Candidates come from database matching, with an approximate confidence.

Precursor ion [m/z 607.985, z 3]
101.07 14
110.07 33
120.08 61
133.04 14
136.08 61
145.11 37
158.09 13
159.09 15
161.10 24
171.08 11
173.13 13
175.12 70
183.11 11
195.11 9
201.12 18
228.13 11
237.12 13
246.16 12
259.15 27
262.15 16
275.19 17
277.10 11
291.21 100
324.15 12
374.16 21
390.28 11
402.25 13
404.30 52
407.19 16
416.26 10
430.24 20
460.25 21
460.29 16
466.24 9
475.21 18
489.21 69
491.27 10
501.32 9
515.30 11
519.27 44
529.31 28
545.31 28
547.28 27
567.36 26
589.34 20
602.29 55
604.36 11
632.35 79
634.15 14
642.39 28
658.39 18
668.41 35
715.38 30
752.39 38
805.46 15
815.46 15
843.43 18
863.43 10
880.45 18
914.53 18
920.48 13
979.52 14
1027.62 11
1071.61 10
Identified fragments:
mz,ion
101.07,imm(Q)
136.08,imm(Y)
145.11,intact tag
158.09,y(1)-NH3
175.12,y(1)
259.15,b(1)
262.15,y(2)
460.29,y(4)
489.21,b(3)
589.34,y(5)
602.29,b(4)
715.38,b(5)
752.39,y(6)
843.43,b(6)
863.43,y(7)-NH3
880.45,y(7)
979.52,y(8)
Peptide: [iTRAQ4plex]-NDDILQVQYEVVSR 0.99
Modifications: an iTRAQ 4-plex tag on the N-terminus
Molecular formula: C76[13C]3H128N21[15N]O27
Calculated monoisotopic mass: 1820.9390 Da
Explained intensity: 34%
Bond coverage: 11 of 13
From protein: IQ motif containing F3 (Iqcf3, A0A7N9VT24)
Residues: 254-267
Observed mass: 1820.933 Da
Stretches of unproven order: none

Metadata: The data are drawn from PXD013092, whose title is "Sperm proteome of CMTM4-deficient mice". The material is from Mus musculus. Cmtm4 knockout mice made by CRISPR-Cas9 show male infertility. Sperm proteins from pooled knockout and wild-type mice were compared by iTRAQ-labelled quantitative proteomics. Recorded for this sample: material: sperm; itraq mix: Cmtm4 knockout and wild type. enzyme=trypsin. Analysis was carried out on Q Exactive.